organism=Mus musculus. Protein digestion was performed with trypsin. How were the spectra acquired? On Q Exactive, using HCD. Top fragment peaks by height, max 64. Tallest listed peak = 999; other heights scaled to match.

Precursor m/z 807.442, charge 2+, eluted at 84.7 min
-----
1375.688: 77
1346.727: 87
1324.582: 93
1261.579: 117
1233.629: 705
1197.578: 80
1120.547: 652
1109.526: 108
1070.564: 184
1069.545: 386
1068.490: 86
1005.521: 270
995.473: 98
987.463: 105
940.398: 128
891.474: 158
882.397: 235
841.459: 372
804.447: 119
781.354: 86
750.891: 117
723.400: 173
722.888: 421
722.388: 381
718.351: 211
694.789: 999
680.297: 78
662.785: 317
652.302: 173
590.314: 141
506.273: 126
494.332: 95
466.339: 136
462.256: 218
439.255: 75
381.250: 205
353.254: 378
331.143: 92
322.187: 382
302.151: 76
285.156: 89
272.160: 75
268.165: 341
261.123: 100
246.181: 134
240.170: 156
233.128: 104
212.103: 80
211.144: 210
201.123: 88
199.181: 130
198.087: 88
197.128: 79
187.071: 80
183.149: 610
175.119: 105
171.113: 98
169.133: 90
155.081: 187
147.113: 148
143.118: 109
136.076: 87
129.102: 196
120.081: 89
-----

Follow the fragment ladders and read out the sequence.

Precursor (2+) at m/z 807.442: neutral mass 1612.869 Da.

The y series goes from the C-terminus, and its starting value is water plus a proton (19.018):
y1 147.113: +128.095 = K
y2 246.181: +99.068 = V
y4 462.256: +216.075 = a mass that would fit D + T, or E + S
y5 590.314: +128.058 = Q
y7 804.447: +214.133 = a mass that would fit L/I + T
y8 891.474: +87.027 = S
y9 1005.521: +114.047 = N
y10 1120.547: +115.026 = D
y11 1233.629: +113.082 = L/I
y12 1346.727: +113.098 = L/I
Beyond the last y ion, up to the whole peptide (MH+): 267.15 = an unassigned stretch

Reading the b ions from the N-terminus, with a proton (1.007) as the start:
b2 171.113: +170.106 = a mass that would fit A + V, or G + L/I
b3 268.165: +97.052 = P
b4 381.250: +113.085 = L/I
b5 494.332: +113.082 = L/I
b7 723.400: +229.068 = a mass that would fit D + N

Together the steps give <170.106>PLLDNS<214.133>Q<216.075>VK, with each open stretch written as its mass. Leu and Ile weigh the same, so both are written L.

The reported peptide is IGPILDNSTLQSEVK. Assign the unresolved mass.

- IG: calculated 170.106, observed 170.106
- TL: calculated 214.132, observed 214.133
- SE: calculated 216.075, observed 216.075
The whole peptide comes to 1612.867 Da, against 1612.869 measured.

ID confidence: high
Ion assignments: 129.102 [y1-H2O]; 143.118 [a2]; 147.113 [y1]; 171.113 [b2]; 240.170 [a3]; 246.181 [y2]; 268.165 [b3]; 353.254 [a4]; 381.250 [b4]; 439.255 [int. PILD]; 462.256 [y4]; 466.339 [a5]; 494.332 [b5]; 590.314 [y5]; 722.388 [y13++]; 722.888 [y13++ isotope]; 723.400 [b7]; 750.891 [y14++]; 804.447 [y7]; 891.474 [y8]; 1005.521 [y9]; 1120.547 [y10]; 1233.629 [y11]; 1346.727 [y12]